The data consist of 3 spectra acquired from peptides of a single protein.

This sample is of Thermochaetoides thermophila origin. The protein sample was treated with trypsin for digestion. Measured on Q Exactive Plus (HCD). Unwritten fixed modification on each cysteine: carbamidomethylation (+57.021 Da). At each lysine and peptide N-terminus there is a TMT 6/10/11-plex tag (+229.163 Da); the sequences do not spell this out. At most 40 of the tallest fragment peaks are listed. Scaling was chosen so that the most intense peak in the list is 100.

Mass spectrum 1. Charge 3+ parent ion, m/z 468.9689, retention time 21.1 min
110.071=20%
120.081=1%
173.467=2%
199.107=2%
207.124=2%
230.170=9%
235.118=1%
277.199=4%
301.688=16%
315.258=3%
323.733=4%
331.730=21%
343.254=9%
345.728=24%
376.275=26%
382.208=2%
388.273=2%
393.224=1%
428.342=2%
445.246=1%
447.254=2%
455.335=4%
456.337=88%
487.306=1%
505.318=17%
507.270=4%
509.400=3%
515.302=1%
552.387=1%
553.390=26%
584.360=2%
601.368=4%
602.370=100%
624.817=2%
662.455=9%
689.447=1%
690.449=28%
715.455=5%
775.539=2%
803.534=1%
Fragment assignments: y1 +K = 376.28; y2 +E = 505.32; y3 +P = 602.37; y3^2 = 301.69; y4 +I = 715.46; b1 +L = 343.25; b2 +L = 456.34; b3 +P = 553.39; b4 +H = 690.45; b4^2 = 345.73; b5 +I = 803.53; y2-H2O = 487.31; y3-H2O = 584.36; a1 = 315.26; a2 = 428.34; a4 = 662.46; a5 = 775.54; internal-PH-CO = 207.12; internal-PH = 235.12; Imm-H = 110.07; intact tag = 230.17
Sequence: LLPHIPEK
Match confidence: very strong, 99%
Competing matches: none found

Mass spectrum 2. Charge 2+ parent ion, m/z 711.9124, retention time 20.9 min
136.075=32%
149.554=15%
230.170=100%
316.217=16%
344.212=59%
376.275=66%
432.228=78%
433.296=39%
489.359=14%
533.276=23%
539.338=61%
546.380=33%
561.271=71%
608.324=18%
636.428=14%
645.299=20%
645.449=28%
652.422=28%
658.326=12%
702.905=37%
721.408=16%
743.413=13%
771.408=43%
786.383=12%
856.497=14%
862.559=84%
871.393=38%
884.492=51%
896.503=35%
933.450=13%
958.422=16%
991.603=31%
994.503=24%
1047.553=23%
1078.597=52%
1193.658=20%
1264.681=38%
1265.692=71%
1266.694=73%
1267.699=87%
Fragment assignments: y1 +K = 376.28; y2 +Y = 539.34; y3 +I = 652.42; y5 +PL = 862.56; y6 +E = 991.60; b2 +SD = 432.23; b3 +E = 561.27; b4 +P = 658.33; b5 +L = 771.41; b6 +I = 884.49; b7 +Y = 1047.55; a3 = 533.28; a5 = 743.41; a6 = 856.50; precursor-H2O^2 = 702.91; Imm-Y = 136.08; intact tag = 230.17
Sequence: SDEPLIYK
Match confidence: very strong, 99%
Competing matches: none found

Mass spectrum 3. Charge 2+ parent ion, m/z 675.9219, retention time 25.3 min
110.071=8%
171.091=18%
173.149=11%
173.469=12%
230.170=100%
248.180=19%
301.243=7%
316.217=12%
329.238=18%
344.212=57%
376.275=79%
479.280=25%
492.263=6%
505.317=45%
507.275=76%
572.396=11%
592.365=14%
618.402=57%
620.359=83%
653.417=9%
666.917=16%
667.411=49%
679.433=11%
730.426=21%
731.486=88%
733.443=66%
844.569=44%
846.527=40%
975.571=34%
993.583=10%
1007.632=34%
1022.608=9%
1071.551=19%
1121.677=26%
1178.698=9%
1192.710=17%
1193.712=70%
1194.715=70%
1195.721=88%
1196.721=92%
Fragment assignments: y1 +K = 376.28; y2 +E = 505.32; y3 +L = 618.40; y4 +L = 731.49; y5 +I = 844.57; y6 +Y = 1007.63; b1 +N = 344.21; b2 +Y = 507.28; b3 +I = 620.36; b4 +L = 733.44; b5 +L = 846.53; b6 +E = 975.57; a1 = 316.22; a2 = 479.28; a3 = 592.37; precursor-H2O^2 = 666.92; precursor-NH3^2 = 667.41; intact tag = 230.17
Sequence: NYILLEK
Match confidence: very strong, 99%
Competing matches: none found

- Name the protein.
  Isoleucine--tRNA ligase, cytoplasmic (CTHT_0007350, G0RYN8, Chaetomium thermophilum).